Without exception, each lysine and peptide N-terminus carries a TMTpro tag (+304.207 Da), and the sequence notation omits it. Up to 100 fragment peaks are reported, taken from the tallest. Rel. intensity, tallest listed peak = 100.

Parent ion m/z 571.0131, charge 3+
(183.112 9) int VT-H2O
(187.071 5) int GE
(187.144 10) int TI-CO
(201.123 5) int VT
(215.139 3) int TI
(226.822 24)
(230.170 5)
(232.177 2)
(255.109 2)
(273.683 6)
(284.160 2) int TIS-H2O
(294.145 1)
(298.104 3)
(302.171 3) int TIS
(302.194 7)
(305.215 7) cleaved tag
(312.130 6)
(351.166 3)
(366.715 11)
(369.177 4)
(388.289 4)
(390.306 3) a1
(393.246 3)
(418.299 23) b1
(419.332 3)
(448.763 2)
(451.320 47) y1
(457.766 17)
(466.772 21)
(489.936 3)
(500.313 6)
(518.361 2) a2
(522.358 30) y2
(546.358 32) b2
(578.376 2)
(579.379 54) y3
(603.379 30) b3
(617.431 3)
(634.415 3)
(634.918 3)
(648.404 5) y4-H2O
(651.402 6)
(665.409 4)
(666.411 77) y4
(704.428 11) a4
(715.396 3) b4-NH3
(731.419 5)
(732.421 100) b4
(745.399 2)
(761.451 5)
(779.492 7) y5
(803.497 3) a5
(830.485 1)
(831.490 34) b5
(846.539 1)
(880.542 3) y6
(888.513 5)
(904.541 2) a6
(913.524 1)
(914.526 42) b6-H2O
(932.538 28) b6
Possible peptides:
1. LQGEVTISGAK - 99%
PTMs: only the fixed ones
Error: +0.1 ppm
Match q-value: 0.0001
Stretches of unproven order: none

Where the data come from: Peptides were produced with trypsin as the protease. Run on Orbitrap Fusion Lumos.